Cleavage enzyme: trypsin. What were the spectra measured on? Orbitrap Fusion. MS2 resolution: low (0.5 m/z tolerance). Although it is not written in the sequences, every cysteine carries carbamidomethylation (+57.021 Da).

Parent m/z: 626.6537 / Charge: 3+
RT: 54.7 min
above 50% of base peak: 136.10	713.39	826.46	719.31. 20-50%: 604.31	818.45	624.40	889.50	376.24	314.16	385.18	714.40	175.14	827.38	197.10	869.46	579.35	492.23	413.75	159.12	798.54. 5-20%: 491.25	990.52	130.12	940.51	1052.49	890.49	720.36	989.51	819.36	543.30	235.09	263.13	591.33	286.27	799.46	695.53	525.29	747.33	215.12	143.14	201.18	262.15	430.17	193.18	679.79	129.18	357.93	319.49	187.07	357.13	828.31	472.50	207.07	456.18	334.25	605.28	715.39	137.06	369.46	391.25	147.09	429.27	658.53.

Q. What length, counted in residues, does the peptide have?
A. 17 residues long.

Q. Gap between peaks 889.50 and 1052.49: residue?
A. Delta = 162.99; match: tyrosine (Y) (residue mass 163.06).

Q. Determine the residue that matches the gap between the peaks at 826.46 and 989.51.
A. The spacing of 163.05 matches tyrosine (Y), whose residue mass is 163.06.

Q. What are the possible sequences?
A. {"RNNASIGIYAVDLDSNR": "99%"}

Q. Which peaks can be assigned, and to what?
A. {"129.18": "a1", "136.10": "immonium Y", "175.14": "y1", "193.18": "b3++", "357.13": "a3 or b7++", "376.24": "y3", "385.18": "b3", "413.75": "b8++", "456.18": "b4", "491.25": "y4", "525.29": "b5-H2O", "543.30": "b5", "604.31": "y5", "605.28": "y5 13C", "713.39": "b7", "714.40": "b7 13C", "719.31": "y6", "720.36": "y6 13C", "747.33": "y14++", "818.45": "y7", "819.36": "y7 13C", "826.46": "b8", "827.38": "b8 13C", "889.50": "y8", "890.49": "y8 13C", "989.51": "b9", "1052.49": "y9"}

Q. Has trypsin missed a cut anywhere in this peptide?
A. Missed after R1; count 1.

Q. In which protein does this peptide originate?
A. Beta-lactamase (MSMEG_2658, A0QVQ7), residues 42 to 58.

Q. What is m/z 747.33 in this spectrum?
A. That peak, m/z 747.33, is y14++: the last 14 residues (ASIGIYAVDLDSNR), charge 2+.